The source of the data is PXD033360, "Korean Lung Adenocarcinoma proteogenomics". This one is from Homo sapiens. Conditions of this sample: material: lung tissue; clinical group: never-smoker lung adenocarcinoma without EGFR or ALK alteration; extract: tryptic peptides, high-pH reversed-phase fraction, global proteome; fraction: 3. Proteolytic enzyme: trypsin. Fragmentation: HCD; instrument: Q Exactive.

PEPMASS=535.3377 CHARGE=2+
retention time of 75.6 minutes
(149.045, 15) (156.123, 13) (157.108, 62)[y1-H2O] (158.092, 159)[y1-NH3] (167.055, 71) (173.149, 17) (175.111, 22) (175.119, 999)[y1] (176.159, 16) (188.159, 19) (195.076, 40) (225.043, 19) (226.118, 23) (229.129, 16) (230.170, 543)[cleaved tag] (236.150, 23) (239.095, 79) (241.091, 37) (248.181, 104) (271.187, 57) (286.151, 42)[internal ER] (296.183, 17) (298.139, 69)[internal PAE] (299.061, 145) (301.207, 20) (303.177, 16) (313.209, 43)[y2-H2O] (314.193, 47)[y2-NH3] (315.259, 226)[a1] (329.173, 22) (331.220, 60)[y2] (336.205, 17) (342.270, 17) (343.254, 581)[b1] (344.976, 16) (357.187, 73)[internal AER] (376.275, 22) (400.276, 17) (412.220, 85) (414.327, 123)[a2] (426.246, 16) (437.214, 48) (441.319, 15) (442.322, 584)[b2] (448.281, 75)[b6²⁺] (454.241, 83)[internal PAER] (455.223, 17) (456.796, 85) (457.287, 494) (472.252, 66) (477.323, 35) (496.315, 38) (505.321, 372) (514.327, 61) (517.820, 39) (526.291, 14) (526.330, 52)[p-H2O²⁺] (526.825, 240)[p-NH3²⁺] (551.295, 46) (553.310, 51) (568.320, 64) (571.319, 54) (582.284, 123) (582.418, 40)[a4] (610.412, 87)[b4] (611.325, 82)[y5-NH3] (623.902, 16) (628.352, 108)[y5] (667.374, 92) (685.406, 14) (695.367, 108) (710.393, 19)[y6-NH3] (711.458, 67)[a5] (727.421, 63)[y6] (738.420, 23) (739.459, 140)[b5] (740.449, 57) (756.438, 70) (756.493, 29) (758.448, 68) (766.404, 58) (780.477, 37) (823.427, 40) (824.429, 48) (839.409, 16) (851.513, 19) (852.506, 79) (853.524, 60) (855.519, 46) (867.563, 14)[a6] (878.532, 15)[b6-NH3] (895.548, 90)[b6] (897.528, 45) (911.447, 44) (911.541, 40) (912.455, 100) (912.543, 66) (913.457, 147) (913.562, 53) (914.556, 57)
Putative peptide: (tmt)-LVPAERR
Assignment confidence: 80%
Neutral mass: 1068.661 Da